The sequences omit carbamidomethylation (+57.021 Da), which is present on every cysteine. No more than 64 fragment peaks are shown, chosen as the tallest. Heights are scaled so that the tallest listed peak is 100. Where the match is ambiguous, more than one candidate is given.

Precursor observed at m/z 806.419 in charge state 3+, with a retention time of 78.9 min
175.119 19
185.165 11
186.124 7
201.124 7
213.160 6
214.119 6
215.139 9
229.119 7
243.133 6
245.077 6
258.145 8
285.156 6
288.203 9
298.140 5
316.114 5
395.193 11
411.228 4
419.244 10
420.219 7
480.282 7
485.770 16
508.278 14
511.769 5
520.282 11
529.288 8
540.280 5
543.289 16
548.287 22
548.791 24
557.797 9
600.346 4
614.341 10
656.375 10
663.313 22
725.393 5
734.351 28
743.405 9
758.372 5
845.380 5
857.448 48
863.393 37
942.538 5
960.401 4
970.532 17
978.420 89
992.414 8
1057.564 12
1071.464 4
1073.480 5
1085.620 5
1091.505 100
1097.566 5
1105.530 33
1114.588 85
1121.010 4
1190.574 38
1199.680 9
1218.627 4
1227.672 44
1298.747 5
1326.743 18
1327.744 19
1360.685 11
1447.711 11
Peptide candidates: {"RGTLDLSNLSGLVLDEADEMLR": 0.99}
Modifications: none
Bonds covered: 17 of 21
Protein match: ATP-dependent RNA helicase DeaD (deaD, A0A6L9JST2)
Taxon: Photorhabdus laumondii
Observed mass: 2416.235 Da
Order taken from the database: R1-D5
Interpreted peaks:
| m/z | ion |
|---|---|
| 1091.505 | y9 |
| 978.420 | y8 |
| 1114.588 | b11 |
| 857.448 | b8 |
| 1227.672 | b12 |
| 1190.574 | y10 |
| 863.393 | y7 |
| 734.351 | y6 |
| 548.791 | b11-H2O++ |
| 663.313 | y5 |
| 548.287 | y4 |
| 175.119 | y1 |
| 1327.744 | b13 isotope |
| 1326.743 | b13 |
| 970.532 | b9 |
| 485.770 | b9++ |
| 543.289 | b5 |
| 1057.564 | b10 |
| 520.282 | b10-H2O++ |
| 1360.685 | y12 |
| 1447.711 | y13 |
| 185.165 | internal-LV-CO |
| 656.375 | b6 |
| 614.341 | b12++ |
| 419.244 | y3 |
| 557.797 | b11++ |
| 288.203 | y2 |
| 743.405 | b7 |
| 1199.680 | a12 |
| 215.139 | internal-TL |
| 529.288 | b10++ |
| 258.145 | internal-LSG |
| 420.219 | b8-H2O++ |
| 201.124 | internal-LS |
| 229.119 | internal-LD |
| 245.077 | internal-DE |
| 213.160 | internal-LV |
| 942.538 | a9 |
| 1298.747 | a13 |
| 845.380 | y7-H2O |
| 725.393 | b7-H2O |
| 1097.566 | b11-NH3 |
| 316.114 | internal-DEA |

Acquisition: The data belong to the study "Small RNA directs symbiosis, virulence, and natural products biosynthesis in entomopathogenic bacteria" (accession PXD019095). The sample derives from Photorhabdus laumondii. Proteins were digested with trypsin. Spectrometer: Q Exactive.